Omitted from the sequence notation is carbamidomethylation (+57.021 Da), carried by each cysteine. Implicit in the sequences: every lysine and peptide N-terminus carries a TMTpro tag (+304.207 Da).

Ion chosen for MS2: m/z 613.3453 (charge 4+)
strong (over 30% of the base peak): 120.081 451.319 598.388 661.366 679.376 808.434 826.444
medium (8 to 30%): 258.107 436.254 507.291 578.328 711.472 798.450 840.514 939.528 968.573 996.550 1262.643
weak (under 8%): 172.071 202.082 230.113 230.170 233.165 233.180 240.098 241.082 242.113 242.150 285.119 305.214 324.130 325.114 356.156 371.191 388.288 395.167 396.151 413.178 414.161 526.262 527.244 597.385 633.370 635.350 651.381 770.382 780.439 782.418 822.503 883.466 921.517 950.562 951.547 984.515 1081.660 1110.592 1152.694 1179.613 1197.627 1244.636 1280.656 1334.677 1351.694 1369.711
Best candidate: MAATFIGNSTAIQELFK, confident
Theoretical neutral mass: 2449.3536 Da | Error: -0.6 ppm | Bond coverage: 16 of 16 | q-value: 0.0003 | Source protein: Tubulin beta chain (Tubb4a, A6KQR9) | Taxon: Rattus norvegicus | Residues whose order the peaks leave open: none
Interpreted peaks: 120.081 is imm(F), 172.071 is GN internal, 202.082 is NS internal, 230.113 is QE-CO internal, 240.098 is QE-H2O internal, 242.150 is IQ internal, 258.107 is QE internal, 305.214 is cleaved tag, 371.191 is IQE internal, 436.254 is b1, 451.319 is y1, 507.291 is b2, 578.328 is b3, 598.388 is y2, 651.381 is a4, 661.366 is b4-H2O, 679.376 is b4, 711.472 is y3, 798.450 is a5, 808.434 is b5-H2O, 822.503 is y4-H2O, 826.444 is b5, 840.514 is y4, 921.517 is b6-H2O, 939.528 is b6, 950.562 is y5-H2O, 951.547 is y5-NH3, 968.573 is y5, 996.550 is b7, 1081.660 is y6, 1110.592 is b8, 1152.694 is y7, 1179.613 is b9-H2O, 1197.627 is b9, 1280.656 is b10-H2O, 1351.694 is b11-H2O, 1369.711 is b11

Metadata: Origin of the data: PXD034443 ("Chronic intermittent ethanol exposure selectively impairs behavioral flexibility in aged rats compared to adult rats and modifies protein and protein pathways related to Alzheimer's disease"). The analysed material came from Rattus norvegicus. Sample conditions: material: hippocampus; time: aged (70 weeks old at start); tmt mix: ethanol gavage and water gavage rats; fraction: 18. Digestion protease: trypsin. Spectrometer: Q Exactive HF.